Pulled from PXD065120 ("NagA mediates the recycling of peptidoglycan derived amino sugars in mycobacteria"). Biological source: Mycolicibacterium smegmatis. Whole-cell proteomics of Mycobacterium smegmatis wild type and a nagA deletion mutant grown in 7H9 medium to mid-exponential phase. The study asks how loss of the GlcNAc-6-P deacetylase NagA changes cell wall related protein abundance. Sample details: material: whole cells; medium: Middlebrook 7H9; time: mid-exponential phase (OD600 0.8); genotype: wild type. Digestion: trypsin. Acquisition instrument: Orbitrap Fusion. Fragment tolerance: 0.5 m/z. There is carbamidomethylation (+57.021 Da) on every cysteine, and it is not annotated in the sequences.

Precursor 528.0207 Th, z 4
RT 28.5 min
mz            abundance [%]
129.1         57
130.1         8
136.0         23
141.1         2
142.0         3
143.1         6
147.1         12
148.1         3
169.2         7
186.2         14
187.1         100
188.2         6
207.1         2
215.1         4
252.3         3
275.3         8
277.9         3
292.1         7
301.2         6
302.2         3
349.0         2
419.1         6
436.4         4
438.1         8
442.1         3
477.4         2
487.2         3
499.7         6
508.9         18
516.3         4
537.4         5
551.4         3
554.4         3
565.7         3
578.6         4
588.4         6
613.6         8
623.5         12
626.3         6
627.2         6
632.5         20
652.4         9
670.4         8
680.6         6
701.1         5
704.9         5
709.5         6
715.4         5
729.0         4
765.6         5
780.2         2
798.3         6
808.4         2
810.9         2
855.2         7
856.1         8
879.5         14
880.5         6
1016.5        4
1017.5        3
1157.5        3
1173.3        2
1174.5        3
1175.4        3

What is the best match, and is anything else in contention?
TIGKDGEYASAHNLDVYKK 99%

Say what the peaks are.
mz,ion
129.1,y1-H2O
136.0,immonium Y
147.1,y1
187.1,a2
215.1,b2
275.3,y2
508.9,y8^2
537.4,y4
554.4,b6-H2O
623.5,y11^2
632.5,y17^3
652.4,y5
670.4,y18^3
704.9,y12^2
765.6,y6
879.5,y7
880.5,y7+i
1016.5,y8
1017.5,y8+i

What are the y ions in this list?
y1, y2, y4, y5, y6, y7, y8, y11, y12, y17 and y18.

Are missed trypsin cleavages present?
Uncut after K4 and K18; total 2.